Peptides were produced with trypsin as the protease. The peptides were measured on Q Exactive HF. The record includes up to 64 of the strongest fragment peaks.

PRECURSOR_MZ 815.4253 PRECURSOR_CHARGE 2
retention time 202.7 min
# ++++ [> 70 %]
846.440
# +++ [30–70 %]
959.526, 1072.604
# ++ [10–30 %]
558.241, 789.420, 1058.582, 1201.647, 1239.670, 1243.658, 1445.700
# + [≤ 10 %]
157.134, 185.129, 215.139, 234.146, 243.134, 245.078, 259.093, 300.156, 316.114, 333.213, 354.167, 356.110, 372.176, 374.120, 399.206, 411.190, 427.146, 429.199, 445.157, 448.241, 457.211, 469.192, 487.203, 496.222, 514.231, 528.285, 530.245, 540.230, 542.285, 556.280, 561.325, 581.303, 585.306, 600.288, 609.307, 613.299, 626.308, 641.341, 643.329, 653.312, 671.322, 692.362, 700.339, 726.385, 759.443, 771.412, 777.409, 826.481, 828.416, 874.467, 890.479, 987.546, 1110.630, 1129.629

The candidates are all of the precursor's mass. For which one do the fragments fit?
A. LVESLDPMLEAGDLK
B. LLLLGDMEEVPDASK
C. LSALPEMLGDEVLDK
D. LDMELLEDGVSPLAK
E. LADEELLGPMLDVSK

It's E: LADEELLGPMLDVSK. b and y ions matched to peaks: 0 for A, 1 for B, 0 for C, 0 for D and 15 for E.

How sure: 99%
Interpreted peaks:
y2 234.146
y3 333.213
y4 448.241
y5 561.325
y6 692.362
y7 789.420
y8 846.440
y9 959.526
y10 1072.604
y11 1201.647
b2 185.129
b3 300.156
b4 429.199
b5 558.241
b6 671.322
y7-H2O 771.412
b4-H2O 411.190
b5-H2O 540.230
b6-H2O 653.312
a2 157.134
a5 530.245
a6 643.329
int(EL) 243.134
int(DE) 245.078
int(EE) 259.093
int(ADE) 316.114
int(EEL-H2O) 354.167
int(DEE-H2O) 356.110
int(EEL) 372.176
int(DEE) 374.120
int(LGPM) 399.206
int(ADEE) 445.157
int(PMLD) 457.211
int(DEEL) 487.203
int(PMLDV) 556.280
Likely co-fragmented peptide: TLAVNAALDATELVAR, 2+, precursor 814.46. Ions: b2 215.139, y8 874.467, y9 987.546, y10 1058.582, y11 1129.629, y12 1243.658